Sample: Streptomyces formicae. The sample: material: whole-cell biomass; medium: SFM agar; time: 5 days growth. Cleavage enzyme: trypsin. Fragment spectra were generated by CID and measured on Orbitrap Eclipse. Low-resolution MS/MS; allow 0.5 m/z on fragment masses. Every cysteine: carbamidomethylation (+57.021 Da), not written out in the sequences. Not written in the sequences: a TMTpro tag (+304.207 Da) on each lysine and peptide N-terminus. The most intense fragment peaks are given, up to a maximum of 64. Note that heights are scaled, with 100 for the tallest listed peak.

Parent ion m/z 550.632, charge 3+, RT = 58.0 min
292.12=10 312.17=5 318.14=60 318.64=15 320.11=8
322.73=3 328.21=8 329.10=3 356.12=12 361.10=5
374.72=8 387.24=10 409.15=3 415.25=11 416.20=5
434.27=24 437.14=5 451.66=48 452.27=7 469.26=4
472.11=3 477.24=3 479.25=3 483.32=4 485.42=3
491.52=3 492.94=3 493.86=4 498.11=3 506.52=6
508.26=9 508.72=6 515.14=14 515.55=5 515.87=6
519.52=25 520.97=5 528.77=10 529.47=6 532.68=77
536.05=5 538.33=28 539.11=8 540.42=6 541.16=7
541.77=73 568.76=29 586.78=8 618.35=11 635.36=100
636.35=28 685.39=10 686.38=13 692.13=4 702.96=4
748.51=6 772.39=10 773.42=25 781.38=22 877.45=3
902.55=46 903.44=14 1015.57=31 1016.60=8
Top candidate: ELPEELPPEHR (confidence 99%)
Modifications: only the fixed ones; Calculated mass: 1648.8745 Da; Matched intensity: 49%; Protein: Uncharacterized protein (KY5_4970, A0A291QEJ6); Species: Streptomyces formicae; Measured neutral mass: 1648.874 Da
Assignments: 312.17: y2+ | 318.14: y5++ | 374.72: y6++ | 387.24: b4++ | 434.27: b1+ | 451.66: b5++ | 508.26: b6++ | 538.33: y4+ | 618.35: y5-NH3+ | 635.36: y5+ | 636.35: y5+ 13C | 748.51: y6+ | 773.42: b4+ | 877.45: y7+ | 902.55: b5+ | 903.44: b5+ 13C | 1015.57: b6+ | 1016.60: b6+ 13C